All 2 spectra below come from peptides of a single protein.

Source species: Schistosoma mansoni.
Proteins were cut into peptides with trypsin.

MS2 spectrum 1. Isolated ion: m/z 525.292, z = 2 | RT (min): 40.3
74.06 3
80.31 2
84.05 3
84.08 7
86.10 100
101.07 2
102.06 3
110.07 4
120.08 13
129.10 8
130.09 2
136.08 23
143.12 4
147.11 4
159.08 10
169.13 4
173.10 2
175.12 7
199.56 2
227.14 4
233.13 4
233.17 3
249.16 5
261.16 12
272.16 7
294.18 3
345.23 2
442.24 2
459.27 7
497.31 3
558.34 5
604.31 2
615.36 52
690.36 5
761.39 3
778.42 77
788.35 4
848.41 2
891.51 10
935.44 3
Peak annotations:
y(1) +R: 175.12
y(3) +GL: 345.23
y(4) +N: 459.27
y(5) +V: 558.34
y(6) +G: 615.36
y(7) +Y: 778.42
y(8) +I: 891.51
b(2) +SA: 159.08
b(3) +I: 272.16
y(4)-NH3: 442.24
y(7)-NH3: 761.39
imm L/I: 86.10
imm Y: 136.08
Top candidate: SAIYGVNGLR
Conf.: confident
Close rivals: none in contention

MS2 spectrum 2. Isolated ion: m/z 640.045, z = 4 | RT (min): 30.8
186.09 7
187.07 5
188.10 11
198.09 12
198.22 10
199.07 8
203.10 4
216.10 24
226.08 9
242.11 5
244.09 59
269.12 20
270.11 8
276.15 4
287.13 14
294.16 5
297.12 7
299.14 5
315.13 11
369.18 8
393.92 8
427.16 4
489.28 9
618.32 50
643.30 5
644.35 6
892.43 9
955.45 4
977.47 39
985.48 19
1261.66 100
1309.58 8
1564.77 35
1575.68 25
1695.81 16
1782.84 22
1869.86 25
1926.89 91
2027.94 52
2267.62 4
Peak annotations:
y(4): 489.28
y(5) +E: 618.32
y(8) +PFD: 977.47
y(10) +KR: 1261.66
y(13) +STD: 1564.77
y(14) +M: 1695.81
y(15) +S: 1782.84
y(16) +S: 1869.86
y(17) +G: 1926.89
y(18) +T: 2027.94
b(3) +GDA: 244.09
b(4) +A: 315.13
y(17)-NH3^2+: 955.45
b(3)-H2O: 226.08
b(4)-H2O: 297.12
a(3): 216.10
a(4): 287.13
int AN: 186.09
int DA: 187.07
int TT: 203.10
Top candidate: GDAANTTGSSMSTDKRPFDENTVR
Conf.: confident
Close rivals: none in contention

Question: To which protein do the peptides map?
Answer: Eukaryotic translation initiation factor 3 subunit G (A0A5K4F5N0).

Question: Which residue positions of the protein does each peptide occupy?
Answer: GDAANTTGSSMSTDKRPFDENTVR (180-203), SAIYGVNGLR (256-265).

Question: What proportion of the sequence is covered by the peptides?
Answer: 12%, that is 34 of 281 residues.